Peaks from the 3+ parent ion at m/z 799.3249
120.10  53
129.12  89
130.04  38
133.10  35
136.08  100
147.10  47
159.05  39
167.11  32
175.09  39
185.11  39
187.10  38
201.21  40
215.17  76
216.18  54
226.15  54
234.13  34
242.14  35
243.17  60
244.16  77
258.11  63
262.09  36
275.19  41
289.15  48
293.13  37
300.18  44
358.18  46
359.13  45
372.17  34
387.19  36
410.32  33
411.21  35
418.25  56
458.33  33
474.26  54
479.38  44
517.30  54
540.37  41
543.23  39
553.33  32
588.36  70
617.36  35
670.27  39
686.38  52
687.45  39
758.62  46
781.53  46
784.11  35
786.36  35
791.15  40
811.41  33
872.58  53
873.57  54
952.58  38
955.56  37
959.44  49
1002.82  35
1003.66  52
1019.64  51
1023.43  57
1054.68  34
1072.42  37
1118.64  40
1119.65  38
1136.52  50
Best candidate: NEDDIQAAC(cam)NELDDM(ox)EVENR 0.99
PTMs: carbamidomethylation on C9 and oxidation on M15
Calculated mass: 2394.9540 Da
Error: -0.5 ppm
Measured neutral mass: 2394.953 Da
Order not shown by the fragments: N1-E2, I5-A7, A8-E11, D13-E16
Fragment assignments: 175.09 (y1) | 289.15 (y2) | 418.25 (y3) | 517.30 (y4) | 1023.43 (y8) | 1136.52 (y9) | 1019.64 (y17²⁺) | 244.16 (b2) | 474.26 (b4) | 786.36 (b7) | 1054.68 (b18²⁺)

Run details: This sample is of Exaiptasia diaphana origin. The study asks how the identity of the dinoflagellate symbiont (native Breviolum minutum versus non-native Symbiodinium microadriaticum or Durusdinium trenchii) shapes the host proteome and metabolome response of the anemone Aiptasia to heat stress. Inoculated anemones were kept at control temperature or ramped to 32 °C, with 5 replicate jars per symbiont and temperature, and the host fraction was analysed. Conditions of this sample: material: host tissue fraction (symbionts removed). The digestion used trypsin. Instrument: Orbitrap Fusion Lumos (fragmentation by HCD). Low-resolution MS/MS; allow 0.5 m/z on fragment masses.